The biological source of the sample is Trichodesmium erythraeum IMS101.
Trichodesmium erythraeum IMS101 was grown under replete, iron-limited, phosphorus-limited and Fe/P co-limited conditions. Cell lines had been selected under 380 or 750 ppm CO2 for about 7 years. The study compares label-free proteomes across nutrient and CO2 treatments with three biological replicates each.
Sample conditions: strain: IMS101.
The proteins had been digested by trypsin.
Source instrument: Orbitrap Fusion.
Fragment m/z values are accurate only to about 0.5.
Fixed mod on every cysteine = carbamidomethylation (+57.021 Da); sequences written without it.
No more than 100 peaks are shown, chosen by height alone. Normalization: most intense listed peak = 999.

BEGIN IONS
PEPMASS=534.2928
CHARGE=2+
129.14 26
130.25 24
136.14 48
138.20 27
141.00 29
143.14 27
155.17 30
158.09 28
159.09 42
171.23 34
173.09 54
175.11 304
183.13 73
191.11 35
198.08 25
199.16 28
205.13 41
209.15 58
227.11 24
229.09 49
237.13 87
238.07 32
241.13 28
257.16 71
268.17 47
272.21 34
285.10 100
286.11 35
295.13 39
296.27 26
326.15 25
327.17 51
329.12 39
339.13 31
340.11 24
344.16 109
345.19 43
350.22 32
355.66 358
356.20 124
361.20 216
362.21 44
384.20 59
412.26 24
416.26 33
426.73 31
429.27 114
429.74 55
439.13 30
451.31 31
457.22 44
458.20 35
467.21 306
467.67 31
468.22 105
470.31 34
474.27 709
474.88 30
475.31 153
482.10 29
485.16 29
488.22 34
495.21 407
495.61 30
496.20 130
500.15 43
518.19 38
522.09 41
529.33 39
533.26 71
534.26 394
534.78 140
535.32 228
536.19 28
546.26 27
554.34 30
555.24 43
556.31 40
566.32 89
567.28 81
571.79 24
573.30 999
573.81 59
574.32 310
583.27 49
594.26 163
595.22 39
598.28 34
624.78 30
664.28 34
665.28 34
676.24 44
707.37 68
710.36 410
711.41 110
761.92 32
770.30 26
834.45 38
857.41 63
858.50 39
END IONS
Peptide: (-17.03)-QVFHVLWR - 0.99
Mods: cyclisation to pyroglutamate on the N-terminus; Elemental formula: C53H74N14O10; Mass error: -0.2 ppm; Bonds covered: 6 of 7; From protein: Asparaginase (Tery_4641, Q10VW2); Observed mass: 1066.571 Da; Order taken from the database: Q1-V2
Fragment assignments: 573.30 y4 | 474.27 y3 | 710.36 y5 | 495.21 b4 | 355.66 y5^2+ | 175.11 y1 | 361.20 y2 | 594.26 b5 | 429.27 y6^2+ | 711.41 y5 13C | 344.16 y2-NH3 | 566.32 a5 | 183.13 a2 | 707.37 b6 | 857.41 y6 | 362.21 y2 13C | 457.22 y3-NH3 | 159.09 immonium W | 595.22 b5 13C | 858.50 y6 13C | 158.09 y1-NH3